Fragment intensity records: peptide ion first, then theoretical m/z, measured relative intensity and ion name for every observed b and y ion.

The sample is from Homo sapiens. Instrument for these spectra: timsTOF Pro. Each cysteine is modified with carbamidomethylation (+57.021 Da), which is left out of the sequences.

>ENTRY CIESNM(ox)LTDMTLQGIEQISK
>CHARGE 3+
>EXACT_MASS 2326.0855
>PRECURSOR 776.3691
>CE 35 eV
               Ion m/z    RelativeIntensity %                  label
--------------------------------------------------------------------
               774.436                    100                     y7
               604.330                     80                     y5
               751.275                     64                     b6
               902.494                     62                     y8
               864.359                     56                     b7
               965.407                     49                     b8
               717.414                     41                     y6
              1015.578                     21                     y9
              1362.693                      9                    y12
$$$$

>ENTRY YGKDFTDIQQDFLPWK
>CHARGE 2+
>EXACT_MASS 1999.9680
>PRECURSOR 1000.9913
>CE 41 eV
               Ion m/z    RelativeIntensity %                  label
--------------------------------------------------------------------
               464.214                    100                     b4
               333.192                     57                     y2
               430.245                     46                     y3
               611.282                     43                     b5
               805.424                     40                     y6
              1289.652                     28                    y10
               712.330                     28                     b6
               690.397                     26                     y5
               827.357                     12                     b7
$$$$

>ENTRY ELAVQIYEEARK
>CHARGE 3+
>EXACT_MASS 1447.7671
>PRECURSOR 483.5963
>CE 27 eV
               Ion m/z    RelativeIntensity %                  label
--------------------------------------------------------------------
               454.745                    100                   y7²⁺
               632.336                     96                     y5
               503.294                     95                     y4
               398.203                     83                   y6²⁺
               243.134                     58                     b2
               374.251                     54                     y3
               603.828                     49                  y10²⁺
               654.382                     48                     b6
               795.400                     48                     y6
               660.370                     46                  y11²⁺
               518.775                     45                   y8²⁺
               908.484                     44                     y7
               541.298                     40                     b5
               568.309                     29                   y9²⁺
               314.171                     23                     b3
              1036.542                     21                     y8
$$$$

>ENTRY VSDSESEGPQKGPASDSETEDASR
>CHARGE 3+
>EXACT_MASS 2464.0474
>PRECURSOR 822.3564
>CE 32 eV
               Ion m/z    RelativeIntensity %                  label
--------------------------------------------------------------------
               837.882                    100                  y16²⁺
               725.326                     73                  y14²⁺
               448.215                     72                     y4
               661.279                     72                  y13²⁺
               333.188                     62                     y3
               930.914                     60                  y18²⁺
               974.430                     56                  y19²⁺
               829.861                     55                  b17²⁺
               866.393                     54                  y17²⁺
               685.315                     50                  b14²⁺
               807.348                     49                     y7
              1183.497                     47                  y23²⁺
              1201.533                     44                    b12
              1139.981                     43                  y22²⁺
               389.167                     42                     b4
               894.380                     42                     y8
               728.831                     40                  b15²⁺
               734.284                     39                     b7
              1016.417                     36                    b10
               678.305                     34                     y6
               791.305                     34                     b8
              1009.427                     34                  b20²⁺
              1096.439                     32                    y10
               894.382                     29                  b18²⁺
              1009.407                     29                     y9
              1167.476                     25                    y11
              1144.512                     24                    b11
               632.768                     20                  y12²⁺
$$$$

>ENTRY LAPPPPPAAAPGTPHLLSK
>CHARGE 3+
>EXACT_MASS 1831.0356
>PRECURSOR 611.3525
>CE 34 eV
               Ion m/z    RelativeIntensity %                  label
--------------------------------------------------------------------
               475.277                    100                   y9²⁺
               347.716                     88                   y6²⁺
               678.885                     62                  y14²⁺
               727.412                     53                  y15²⁺
               398.240                     47                   y7²⁺
               630.359                     42                  y13²⁺
               510.795                     34                  y10²⁺
               694.425                     33                     y6
               775.938                     33                  y16²⁺
               949.547                     27                     y9
               795.472                     25                     y7
               460.313                     24                     y4
               597.372                     24                     y5
              1020.584                     24                    y10
               379.234                     23                     b4
               852.494                     21                     y8
              1453.816                     19                    y15
              1091.621                     14                    y11
$$$$

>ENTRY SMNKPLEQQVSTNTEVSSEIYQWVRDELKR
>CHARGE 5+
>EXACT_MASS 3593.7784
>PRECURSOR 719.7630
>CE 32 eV
               Ion m/z    RelativeIntensity %                  label
--------------------------------------------------------------------
               696.873                    100                  y10²⁺
               861.452                     62                  y13²⁺
               621.811                     56                  b11²⁺
               817.936                     55                  y12²⁺
              1177.093                     53                  y19²⁺
               928.456                     46                     b8
               904.968                     44                  y14²⁺
               753.415                     38                  y11²⁺
               545.341                     35                     y4
$$$$

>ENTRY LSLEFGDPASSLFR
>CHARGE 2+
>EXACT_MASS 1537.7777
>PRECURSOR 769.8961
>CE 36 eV
               Ion m/z    RelativeIntensity %                  label
--------------------------------------------------------------------
               777.425                    100                     y7
               522.303                     78                     y4
              1096.542                     71                    y10
               949.474                     68                     y9
               609.336                     63                     y5
               762.367                     62                     b7
               590.318                     50                     b5
              1338.669                     47                    y12
               322.187                     44                     y2
               443.250                     41                     b4
               435.271                     35                     y3
              1225.585                     33                    y11
               892.452                     32                     y8
               314.207                      7                     b3
$$$$

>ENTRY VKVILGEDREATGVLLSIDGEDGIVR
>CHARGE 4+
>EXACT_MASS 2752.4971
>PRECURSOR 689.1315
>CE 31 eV
               Ion m/z    RelativeIntensity %                  label
--------------------------------------------------------------------
               860.411                    100                     y8
               684.878                     74                  b13²⁺
               745.384                     73                     y7
               444.293                     61                     y4
               847.496                     53                  b16²⁺
               891.012                     40                  b17²⁺
               430.709                     39                   y8²⁺
               790.954                     36                  b15²⁺
               734.412                     34                  b14²⁺
               387.271                     30                     y3
               530.767                     30                  y10²⁺
               505.803                     30                   b9²⁺
               327.239                     29                     b3
               656.367                     29                  b12²⁺
               559.320                     28                     y5
              1139.642                     25                    b10
              1060.527                     24                    y10
               688.362                     24                     y6
               553.407                     19                     b5
              1173.611                     17                    y11
               973.495                     16                     y9
              1240.666                     15                  b24²⁺
              1368.748                     14                    b13
$$$$